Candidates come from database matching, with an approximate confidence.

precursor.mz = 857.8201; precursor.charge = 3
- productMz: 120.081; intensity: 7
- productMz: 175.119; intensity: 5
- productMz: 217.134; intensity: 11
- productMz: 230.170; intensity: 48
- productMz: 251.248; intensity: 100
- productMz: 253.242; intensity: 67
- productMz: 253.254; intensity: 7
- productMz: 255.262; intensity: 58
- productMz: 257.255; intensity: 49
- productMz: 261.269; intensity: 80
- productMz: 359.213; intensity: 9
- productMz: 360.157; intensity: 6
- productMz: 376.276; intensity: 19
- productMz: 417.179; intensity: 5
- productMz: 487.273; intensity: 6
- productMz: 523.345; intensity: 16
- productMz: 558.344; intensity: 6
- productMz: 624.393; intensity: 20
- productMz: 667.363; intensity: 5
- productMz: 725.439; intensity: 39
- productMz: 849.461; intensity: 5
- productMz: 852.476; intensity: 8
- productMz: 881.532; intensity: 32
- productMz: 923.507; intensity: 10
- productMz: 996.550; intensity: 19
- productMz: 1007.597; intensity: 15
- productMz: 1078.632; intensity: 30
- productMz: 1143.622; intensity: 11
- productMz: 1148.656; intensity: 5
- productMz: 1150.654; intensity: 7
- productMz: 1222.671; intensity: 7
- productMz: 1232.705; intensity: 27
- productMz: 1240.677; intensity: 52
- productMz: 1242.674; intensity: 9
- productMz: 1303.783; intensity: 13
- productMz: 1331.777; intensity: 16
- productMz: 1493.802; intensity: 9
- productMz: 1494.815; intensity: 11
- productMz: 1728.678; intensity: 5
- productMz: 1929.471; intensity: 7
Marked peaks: 376.276 (y1); 523.345 (y2); 624.393 (y3); 725.439 (y4); 881.532 (y6); 996.550 (y7); 1143.622 (y8); 1240.677 (y9); 359.213 (b1); 487.273 (b2); 1007.597 (b4); 1078.632 (b5); 1232.705 (b7); 1331.777 (b8); 1222.671 (y9-H2O); 1303.783 (a8); 360.157 (int(PFD)); 417.179 (int(PFDG)); 120.081 (immonium F); 230.170 (intact tag)
Candidate sequences:
1) [+229.1629]-EQYK[+229.1629]APGVPFDGVTTFK[+229.1629], 0.99
Modifications: a TMT 6/10/11-plex tag on the N-terminus, a TMT 6/10/11-plex tag on K4 and a TMT 6/10/11-plex tag on K17 | Molecular formula: C112[13C]12H190N23[15N]3O32 | Theoretical neutral mass: 2570.4353 Da | Precursor mass error: +1.2 ppm | Bond coverage: 13 of 16 | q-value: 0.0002 | Taxon: Mytilus galloprovincialis | Measured neutral mass: 2570.438 Da

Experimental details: Derived from Mytilus galloprovincialis. Cleaved with trypsin. Instrument for these spectra: LTQ Orbitrap Elite.